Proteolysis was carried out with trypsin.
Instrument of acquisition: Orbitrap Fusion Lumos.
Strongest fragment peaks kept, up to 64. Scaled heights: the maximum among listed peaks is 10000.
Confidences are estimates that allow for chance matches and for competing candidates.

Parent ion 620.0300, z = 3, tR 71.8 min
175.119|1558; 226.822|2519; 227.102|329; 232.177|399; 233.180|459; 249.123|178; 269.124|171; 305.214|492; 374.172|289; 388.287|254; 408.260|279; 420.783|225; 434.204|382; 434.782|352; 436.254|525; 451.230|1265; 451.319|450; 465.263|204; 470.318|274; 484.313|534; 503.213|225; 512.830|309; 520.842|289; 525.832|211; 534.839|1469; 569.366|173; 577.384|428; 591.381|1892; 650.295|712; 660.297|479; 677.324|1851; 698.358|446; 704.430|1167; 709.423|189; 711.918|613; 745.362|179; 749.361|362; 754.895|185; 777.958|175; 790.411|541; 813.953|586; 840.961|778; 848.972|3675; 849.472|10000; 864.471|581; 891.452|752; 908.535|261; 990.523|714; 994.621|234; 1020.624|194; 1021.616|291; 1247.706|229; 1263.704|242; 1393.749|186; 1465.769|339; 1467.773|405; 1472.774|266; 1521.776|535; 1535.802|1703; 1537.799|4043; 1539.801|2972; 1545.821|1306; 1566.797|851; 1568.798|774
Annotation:
175.119 → y(1)
451.230 → y(3)
677.324 → y(5)
790.411 → y(6)
891.452 → y(7)
990.523 → y(8)
711.918 → y(9)^2
436.254 → b(1)
434.782 → b(2)^2
484.313 → b(3)^2
534.839 → b(4)^2
591.381 → b(5)^2
704.430 → b(7)^2
777.958 → b(8)^2
434.204 → y(3)-17
660.297 → y(5)-17
525.832 → b(4)-18^2
408.260 → a(1)
374.172 → internal PEF
503.213 → internal PEFE
305.214 → intact tag
Sequences that fit: {"(tmtpro)-MK(tmtpro)VTLPEFER": "99%"}
Mods: a TMTpro tag on the N-terminus and a TMTpro tag on K2 | Theoretical neutral mass: 1857.0679 Da | Explained intensity: 29% | Order taken from the database: P6-E7